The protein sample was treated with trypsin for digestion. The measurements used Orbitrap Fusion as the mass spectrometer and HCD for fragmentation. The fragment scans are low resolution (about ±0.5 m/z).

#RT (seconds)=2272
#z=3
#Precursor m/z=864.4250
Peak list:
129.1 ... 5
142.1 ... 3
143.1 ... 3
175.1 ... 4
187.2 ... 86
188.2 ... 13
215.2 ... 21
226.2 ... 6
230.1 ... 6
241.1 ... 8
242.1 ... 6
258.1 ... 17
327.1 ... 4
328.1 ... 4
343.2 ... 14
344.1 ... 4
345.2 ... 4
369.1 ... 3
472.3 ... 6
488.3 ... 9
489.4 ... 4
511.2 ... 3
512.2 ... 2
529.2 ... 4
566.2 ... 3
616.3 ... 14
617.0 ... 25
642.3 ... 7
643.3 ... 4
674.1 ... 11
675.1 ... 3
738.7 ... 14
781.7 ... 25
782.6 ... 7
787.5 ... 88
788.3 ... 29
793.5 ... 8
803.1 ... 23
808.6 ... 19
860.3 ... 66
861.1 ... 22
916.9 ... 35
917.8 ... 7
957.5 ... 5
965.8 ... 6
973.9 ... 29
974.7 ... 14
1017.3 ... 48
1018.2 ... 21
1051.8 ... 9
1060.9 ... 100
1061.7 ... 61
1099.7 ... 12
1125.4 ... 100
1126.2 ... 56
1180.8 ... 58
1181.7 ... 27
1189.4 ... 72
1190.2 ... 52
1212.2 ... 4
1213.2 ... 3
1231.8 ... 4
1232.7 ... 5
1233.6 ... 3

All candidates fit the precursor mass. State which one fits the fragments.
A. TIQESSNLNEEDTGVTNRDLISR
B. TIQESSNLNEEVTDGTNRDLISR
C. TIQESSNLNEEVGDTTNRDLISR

A, i.e. TIQESSNLNEEDTGVTNRDLISR.

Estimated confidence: very high
Peak assignments: {"1125.4": "y20 2+", "1060.9": "y19 2+", "187.2": "a2", "1189.4": "y21 2+", "860.3": "y15 2+ or b16 2+", "1017.3": "y18 2+", "916.9": "b17 2+ or y16 2+", "973.9": "y17 2+", "803.1": "y14 2+", "215.2": "b2", "343.2": "b3", "738.7": "y13 2+", "616.3": "y11 2+", "674.1": "y12 2+", "488.3": "y4", "472.3": "b4", "957.5": "y8-NH3", "1231.8": "y11", "175.1": "y1", "489.4": "y4 isotope"}